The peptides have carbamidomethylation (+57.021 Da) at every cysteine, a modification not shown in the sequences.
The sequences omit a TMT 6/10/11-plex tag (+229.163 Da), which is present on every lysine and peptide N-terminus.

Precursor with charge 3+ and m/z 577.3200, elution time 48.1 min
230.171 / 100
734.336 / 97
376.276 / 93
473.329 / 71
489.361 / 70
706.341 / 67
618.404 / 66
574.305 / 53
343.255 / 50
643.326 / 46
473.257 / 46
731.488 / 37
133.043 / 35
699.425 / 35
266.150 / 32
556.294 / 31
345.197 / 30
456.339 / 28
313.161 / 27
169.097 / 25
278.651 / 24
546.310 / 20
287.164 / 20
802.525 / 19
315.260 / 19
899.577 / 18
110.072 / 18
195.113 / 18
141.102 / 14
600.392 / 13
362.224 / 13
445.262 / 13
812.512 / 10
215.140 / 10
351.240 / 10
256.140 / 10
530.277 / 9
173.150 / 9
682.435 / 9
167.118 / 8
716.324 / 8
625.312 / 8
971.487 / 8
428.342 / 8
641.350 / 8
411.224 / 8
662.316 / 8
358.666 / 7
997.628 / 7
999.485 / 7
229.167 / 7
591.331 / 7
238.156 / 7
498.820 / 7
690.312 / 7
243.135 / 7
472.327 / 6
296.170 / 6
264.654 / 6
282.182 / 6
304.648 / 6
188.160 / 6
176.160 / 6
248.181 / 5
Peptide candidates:
* DQTCPPAIELK [0.90]
Formula: C70[13C]8H130N16[15N]2O23S
Calculated mass: 1728.9486 Da
Bond coverage: 10 of 10
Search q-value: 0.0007
Protein: Titin (Ttn, A2ASS6)
Protein positions: 17902-17912
Neutral mass: 1728.938 Da
Residues whose order the peaks leave open: none
Peak identities: 376.276 -> y1 | 489.361 -> y2 | 618.404 -> y3 | 731.488 -> y4 | 802.525 -> y5 | 899.577 -> y6 | 498.820 -> y7++ | 345.197 -> b1 | 473.257 -> b2 | 574.305 -> b3 | 734.336 -> b4 | 999.485 -> b7 | 600.392 -> y3-H2O | 556.294 -> b3-H2O | 716.324 -> b4-H2O | 445.262 -> a2 | 546.310 -> a3 | 706.341 -> a4 | 971.487 -> a7 | 141.102 -> internal-PA-CO | 167.118 -> internal-PP-CO | 169.097 -> internal-PA | 195.113 -> internal-PP | 215.140 -> internal-IE-CO | 243.135 -> internal-IE | 266.150 -> internal-PPA | 282.182 -> internal-PAI | 411.224 -> internal-PAIE | 133.043 -> imm(C(cam)) | 230.171 -> cleaved tag

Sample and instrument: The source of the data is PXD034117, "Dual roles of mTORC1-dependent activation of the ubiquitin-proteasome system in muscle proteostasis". This one is from Mus musculus. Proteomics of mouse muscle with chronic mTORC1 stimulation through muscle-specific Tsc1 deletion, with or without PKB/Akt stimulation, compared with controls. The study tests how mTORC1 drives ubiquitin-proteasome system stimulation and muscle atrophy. Conditions of this sample: material: skeletal muscle. The sample was digested using trypsin. Run on Q Exactive HF.